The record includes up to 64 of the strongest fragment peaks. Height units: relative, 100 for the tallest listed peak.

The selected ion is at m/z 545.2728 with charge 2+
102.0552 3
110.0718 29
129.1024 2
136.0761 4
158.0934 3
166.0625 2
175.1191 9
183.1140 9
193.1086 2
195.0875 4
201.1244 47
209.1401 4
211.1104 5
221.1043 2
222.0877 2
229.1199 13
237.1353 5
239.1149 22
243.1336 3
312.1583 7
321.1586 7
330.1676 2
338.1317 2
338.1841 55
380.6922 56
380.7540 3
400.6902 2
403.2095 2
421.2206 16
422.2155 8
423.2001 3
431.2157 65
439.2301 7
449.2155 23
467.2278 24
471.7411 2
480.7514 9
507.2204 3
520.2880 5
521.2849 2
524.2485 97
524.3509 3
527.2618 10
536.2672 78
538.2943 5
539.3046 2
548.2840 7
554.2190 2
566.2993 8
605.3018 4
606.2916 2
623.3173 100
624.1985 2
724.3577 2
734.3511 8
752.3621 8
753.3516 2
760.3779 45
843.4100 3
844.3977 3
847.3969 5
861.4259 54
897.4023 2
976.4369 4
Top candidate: EVTHVGEYR
Assignment confidence: 99%
Other possibilities: none found
Modifications: none; Elemental formula: C47H72N14O16; Theoretical neutral mass: 1088.5251 Da; Backbone bonds with an ion: 8 of 8; From protein: Methylthioribose-1-phosphate isomerase (mtnA, A0A4P6HIL0); Location: 293-301; Neutral mass: 1088.531 Da
Ions assigned: 102.0552 = a1 | 110.0718 = H immonium | 136.0761 = Y immonium | 158.0934 = y1-NH3 | 175.1191 = y1 | 201.1244 = a2 | 209.1401 = internal HV-CO | 211.1104 = b2-H2O | 221.1043 = internal TH-H2O | 229.1199 = b2 | 237.1353 = internal HV | 239.1149 = internal TH | 321.1586 = y2-NH3 | 330.1676 = b3 | 338.1841 = y2 | 380.6922 = y6++ | 422.2155 = y7-H2O++ | 423.2001 = internal HVGE | 431.2157 = y7++ | 439.2301 = a4 | 449.2155 = b4-H2O | 467.2278 = b4 | 471.7411 = y8-H2O++ | 480.7514 = y8++ | 507.2204 = y4-NH3 | 524.2485 = y4 | 536.2672 = p-H2O++ | 548.2840 = b5-H2O | 566.2993 = b5 | 605.3018 = b6-H2O | 606.2916 = y5-NH3 | 623.3173 = b6 | 734.3511 = b7-H2O | 752.3621 = b7 | 760.3779 = y6 | 843.4100 = y7-H2O | 844.3977 = y7-NH3 | 861.4259 = y7

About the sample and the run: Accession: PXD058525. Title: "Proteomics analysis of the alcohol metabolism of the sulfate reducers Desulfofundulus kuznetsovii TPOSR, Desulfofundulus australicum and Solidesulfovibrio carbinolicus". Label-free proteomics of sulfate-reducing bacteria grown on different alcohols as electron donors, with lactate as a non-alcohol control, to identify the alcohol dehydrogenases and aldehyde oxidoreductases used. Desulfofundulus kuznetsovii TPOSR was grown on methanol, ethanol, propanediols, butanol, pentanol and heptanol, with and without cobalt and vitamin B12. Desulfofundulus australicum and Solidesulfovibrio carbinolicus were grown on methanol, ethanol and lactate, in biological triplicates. Sample conditions: material: cells; genotype: wild type; treatment: electron donor: methanol; dose: 20 mM; medium: sulfate basal medium with cobalt and vitamin B12; time: mid-exponential phase. The proteins were cleaved with trypsin. The spectra come from Orbitrap Exploris 480, and fragmentation was by HCD.